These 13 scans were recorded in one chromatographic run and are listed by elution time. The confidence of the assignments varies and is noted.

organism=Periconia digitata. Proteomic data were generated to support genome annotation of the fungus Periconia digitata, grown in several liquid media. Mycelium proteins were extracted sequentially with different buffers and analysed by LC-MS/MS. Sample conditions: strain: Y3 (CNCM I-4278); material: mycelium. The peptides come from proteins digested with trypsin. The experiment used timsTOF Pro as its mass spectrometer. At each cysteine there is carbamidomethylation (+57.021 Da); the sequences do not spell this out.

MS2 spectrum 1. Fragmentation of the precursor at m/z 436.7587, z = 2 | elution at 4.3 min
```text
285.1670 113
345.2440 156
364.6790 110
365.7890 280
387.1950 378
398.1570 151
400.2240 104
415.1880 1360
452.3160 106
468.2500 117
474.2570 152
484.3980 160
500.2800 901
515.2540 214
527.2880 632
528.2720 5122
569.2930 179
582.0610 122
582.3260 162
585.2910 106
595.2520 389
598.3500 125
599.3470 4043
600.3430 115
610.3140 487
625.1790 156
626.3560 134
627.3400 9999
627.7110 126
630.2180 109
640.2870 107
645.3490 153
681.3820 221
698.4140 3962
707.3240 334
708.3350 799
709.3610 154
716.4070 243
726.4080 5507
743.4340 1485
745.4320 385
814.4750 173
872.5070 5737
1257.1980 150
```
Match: REEIVVK
Reliability: 0.70
Runners-up: something else, probability 0.30
Fragment matches: b(5) 627.3400; prec 872.5070; b(6) 726.4080; b(4) 528.2720; a(5) 599.3470; a(6) 698.4140; b(3) 415.1880; a(4) 500.2800; b(5)-NH3 610.3140; a(3) 387.1950; y(6) 716.4070; y(3) 345.2440; b(3)-NH3 398.1570

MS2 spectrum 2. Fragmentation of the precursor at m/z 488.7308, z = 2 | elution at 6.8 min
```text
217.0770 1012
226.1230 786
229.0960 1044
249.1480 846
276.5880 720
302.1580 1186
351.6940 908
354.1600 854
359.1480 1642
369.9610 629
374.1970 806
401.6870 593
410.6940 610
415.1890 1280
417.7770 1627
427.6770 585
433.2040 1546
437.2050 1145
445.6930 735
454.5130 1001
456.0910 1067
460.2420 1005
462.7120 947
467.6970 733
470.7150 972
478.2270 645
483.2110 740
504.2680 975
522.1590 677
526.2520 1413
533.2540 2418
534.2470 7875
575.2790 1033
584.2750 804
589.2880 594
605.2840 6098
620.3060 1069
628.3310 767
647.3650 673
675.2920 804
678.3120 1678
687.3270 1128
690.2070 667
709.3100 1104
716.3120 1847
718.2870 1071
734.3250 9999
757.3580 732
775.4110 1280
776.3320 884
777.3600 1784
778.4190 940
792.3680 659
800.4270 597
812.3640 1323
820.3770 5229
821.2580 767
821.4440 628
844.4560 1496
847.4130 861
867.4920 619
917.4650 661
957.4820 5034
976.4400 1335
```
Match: ELEATEER
Reliability: 0.95
Fragment matches: y(6) 734.3250; y(4) 534.2470; y(5) 605.2840; y(6)-H2O 716.3120; y(3) 433.2040; b(5)-H2O 526.2520; y(3)-H2O 415.1890; y(7) 847.4130; b(3)-H2O 354.1600

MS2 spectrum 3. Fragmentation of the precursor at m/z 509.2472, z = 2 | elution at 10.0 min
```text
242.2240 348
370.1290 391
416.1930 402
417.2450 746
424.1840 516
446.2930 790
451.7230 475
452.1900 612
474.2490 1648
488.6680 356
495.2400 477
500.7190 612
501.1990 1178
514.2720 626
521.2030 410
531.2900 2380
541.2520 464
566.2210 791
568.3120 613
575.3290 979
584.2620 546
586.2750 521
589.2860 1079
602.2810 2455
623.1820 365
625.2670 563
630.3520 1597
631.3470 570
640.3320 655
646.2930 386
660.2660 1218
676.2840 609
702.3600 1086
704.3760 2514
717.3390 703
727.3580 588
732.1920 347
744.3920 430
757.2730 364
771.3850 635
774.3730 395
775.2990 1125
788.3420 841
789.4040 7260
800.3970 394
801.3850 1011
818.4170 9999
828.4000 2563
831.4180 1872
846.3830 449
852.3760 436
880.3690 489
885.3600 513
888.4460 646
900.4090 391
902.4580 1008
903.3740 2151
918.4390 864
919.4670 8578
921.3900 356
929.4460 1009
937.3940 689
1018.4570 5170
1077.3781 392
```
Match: EGSNVNLER
Reliability: 0.90
Fragment matches: y(4) 531.2900; y(7) 831.4180; y(5) 630.3520; y(3) 417.2450; y(8) 888.4460; y(4)-NH3 514.2720; y(6)-NH3 727.3580; y(6) 744.3920; b(4)-H2O 370.1290

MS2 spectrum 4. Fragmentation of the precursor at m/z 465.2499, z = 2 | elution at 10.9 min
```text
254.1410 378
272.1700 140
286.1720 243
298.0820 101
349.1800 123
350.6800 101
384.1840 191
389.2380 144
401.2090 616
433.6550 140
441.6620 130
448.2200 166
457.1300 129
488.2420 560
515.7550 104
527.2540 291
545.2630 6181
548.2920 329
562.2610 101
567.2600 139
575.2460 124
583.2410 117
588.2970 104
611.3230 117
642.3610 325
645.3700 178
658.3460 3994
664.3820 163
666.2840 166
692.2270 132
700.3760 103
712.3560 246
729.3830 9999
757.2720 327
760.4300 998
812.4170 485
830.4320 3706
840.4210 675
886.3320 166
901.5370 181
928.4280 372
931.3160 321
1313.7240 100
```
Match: VTALGSPER
Reliability: 0.98
Fragment matches: y(7) 729.3830; y(5) 545.2630; y(6) 658.3460; y(8) 830.4320; y(3) 401.2090; y(4) 488.2420; y(8)-H2O 812.4170; y(5)-H2O 527.2540; y(7)-NH3 712.3560; int(TAL) 286.1720; y(3)-NH3 384.1840

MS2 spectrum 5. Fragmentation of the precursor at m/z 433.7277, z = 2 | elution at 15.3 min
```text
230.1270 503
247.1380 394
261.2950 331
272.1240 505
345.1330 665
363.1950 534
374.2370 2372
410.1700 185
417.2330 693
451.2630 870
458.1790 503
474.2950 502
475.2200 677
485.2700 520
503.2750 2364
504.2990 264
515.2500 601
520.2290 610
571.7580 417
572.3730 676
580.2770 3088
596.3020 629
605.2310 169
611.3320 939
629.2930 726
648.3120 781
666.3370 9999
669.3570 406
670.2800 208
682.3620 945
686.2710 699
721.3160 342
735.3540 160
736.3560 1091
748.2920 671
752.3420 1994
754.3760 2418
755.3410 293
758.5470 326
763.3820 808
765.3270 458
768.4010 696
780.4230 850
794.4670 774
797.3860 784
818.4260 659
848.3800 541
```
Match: SIYELNK
Reliability: 0.50
Runners-up: something else, probability 0.50
Fragment matches: y(5) 666.3370; y(3) 374.2370; y(4) 503.2750; b(4)-H2O 475.2200; y(4)-H2O 485.2700

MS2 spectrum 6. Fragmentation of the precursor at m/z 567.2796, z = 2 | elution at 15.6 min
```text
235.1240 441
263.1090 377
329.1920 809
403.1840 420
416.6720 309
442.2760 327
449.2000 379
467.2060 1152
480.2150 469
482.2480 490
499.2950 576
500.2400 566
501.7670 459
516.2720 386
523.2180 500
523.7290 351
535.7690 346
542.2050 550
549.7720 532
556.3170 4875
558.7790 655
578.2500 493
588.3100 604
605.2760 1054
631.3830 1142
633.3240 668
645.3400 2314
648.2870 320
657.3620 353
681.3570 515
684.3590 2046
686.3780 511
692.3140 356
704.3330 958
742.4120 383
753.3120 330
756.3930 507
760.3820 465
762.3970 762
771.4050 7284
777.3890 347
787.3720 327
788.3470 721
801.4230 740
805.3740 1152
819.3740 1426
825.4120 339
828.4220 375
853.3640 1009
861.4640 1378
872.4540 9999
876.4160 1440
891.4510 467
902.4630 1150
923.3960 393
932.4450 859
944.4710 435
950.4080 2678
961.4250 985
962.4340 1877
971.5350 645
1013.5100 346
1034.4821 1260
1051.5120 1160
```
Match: no reliable match

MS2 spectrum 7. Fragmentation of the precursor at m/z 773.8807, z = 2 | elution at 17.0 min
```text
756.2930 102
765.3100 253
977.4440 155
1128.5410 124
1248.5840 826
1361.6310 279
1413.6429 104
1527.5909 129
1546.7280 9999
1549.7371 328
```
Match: none found

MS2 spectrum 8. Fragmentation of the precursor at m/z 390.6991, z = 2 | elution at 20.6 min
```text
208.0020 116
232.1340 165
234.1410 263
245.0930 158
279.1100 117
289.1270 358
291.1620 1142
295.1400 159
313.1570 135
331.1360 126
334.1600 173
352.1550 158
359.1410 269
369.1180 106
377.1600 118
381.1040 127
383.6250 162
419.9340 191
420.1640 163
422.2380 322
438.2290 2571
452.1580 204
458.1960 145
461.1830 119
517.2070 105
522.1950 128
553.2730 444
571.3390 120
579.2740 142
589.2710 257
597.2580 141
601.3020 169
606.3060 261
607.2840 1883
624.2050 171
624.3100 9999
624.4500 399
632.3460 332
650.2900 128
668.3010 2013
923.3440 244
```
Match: GVWFGSK
Reliability: 0.65
Runners-up: something else, probability 0.35
Fragment matches: y(5) 624.3100; y(4) 438.2290; y(5)-NH3 607.2840; y(3) 291.1620; y(2) 234.1410; y(5)-H2O 606.3060

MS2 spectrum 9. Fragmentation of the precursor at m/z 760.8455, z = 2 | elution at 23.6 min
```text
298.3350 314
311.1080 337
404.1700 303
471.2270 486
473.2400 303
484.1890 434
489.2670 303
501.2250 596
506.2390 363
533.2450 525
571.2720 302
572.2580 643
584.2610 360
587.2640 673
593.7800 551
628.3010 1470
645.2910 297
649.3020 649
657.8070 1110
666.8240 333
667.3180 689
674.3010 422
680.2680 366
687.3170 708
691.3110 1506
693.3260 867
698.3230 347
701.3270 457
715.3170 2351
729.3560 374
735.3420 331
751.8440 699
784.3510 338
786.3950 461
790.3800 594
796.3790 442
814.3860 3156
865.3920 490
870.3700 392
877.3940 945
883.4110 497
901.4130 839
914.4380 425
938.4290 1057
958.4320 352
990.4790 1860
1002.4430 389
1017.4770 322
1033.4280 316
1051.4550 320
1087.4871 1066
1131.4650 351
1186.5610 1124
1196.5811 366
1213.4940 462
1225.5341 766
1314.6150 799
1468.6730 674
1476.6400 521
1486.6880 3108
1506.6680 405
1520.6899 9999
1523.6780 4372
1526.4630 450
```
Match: unknown

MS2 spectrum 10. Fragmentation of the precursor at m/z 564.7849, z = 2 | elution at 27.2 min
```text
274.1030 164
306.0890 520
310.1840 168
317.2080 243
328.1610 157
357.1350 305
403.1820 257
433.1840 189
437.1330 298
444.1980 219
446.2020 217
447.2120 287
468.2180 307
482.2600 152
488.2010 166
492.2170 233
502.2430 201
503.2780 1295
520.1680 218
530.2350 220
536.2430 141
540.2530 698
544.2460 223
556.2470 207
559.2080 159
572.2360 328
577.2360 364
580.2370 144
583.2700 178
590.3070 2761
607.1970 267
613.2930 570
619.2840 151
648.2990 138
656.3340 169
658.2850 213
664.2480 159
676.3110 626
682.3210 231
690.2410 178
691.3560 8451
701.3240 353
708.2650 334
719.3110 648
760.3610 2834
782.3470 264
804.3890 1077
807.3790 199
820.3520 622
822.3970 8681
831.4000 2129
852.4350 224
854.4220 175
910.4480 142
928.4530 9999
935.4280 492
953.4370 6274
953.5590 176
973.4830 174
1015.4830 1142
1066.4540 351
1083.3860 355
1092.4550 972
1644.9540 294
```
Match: LSPAFMTAYK
Reliability: 0.95
Fragment matches: y(8) 928.4530; y(6) 760.3610; y(7) 831.4000; y(9) 1015.4830; y(5) 613.2930; y(4) 482.2600; int(PAFMTA) 619.2840; y(8)-H2O 910.4480

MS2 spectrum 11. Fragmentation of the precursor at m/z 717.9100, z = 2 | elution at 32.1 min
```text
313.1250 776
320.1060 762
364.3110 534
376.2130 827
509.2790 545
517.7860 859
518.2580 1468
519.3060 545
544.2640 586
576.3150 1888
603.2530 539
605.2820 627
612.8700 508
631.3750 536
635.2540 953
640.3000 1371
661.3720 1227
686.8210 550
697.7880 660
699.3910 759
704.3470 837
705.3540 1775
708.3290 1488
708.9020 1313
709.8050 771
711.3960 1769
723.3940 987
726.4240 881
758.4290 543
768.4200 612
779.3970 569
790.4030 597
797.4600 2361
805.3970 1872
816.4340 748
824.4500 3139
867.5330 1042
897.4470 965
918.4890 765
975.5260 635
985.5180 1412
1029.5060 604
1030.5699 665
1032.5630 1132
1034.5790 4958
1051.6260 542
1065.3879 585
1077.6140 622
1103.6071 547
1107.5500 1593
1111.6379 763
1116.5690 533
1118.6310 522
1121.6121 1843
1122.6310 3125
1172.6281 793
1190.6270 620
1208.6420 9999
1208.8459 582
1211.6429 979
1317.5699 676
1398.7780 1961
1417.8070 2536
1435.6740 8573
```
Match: LISSPITFTVTQK
Reliability: 0.98
Fragment matches: y(11) 1208.6420; y(9) 1034.5790; y(7) 824.4500; y(10) 1121.6121; prec-H2O^2 708.9020; y(12)^2 661.3720; y(6) 723.3940; y(9)^2 517.7860; y(3) 376.2130; y(11)-H2O 1190.6270; y(10)-H2O 1103.6071; y(9)-NH3^2 509.2790

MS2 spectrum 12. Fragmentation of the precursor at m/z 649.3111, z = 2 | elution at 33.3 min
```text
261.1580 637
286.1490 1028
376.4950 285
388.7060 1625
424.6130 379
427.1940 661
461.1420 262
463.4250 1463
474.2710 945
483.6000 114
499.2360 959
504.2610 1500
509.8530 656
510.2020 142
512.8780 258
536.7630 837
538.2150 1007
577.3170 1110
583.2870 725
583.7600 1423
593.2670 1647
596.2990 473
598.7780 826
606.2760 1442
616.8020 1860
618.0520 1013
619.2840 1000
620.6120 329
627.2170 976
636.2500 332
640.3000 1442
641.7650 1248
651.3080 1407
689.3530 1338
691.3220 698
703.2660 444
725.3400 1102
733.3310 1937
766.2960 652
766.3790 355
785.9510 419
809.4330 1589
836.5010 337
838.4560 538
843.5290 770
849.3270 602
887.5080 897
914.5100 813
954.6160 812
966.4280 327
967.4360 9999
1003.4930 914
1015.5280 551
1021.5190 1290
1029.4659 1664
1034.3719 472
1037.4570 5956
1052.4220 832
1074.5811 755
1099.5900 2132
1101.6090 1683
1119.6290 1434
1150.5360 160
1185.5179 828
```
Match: not identified

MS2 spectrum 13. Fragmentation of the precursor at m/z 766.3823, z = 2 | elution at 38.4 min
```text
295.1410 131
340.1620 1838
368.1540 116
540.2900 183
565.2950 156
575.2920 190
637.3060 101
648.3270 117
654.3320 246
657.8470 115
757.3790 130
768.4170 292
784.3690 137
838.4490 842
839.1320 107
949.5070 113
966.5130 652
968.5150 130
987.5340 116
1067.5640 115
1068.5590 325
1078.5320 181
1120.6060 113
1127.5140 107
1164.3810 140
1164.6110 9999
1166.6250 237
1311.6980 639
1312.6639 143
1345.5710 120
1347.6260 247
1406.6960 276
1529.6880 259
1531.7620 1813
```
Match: no reliable match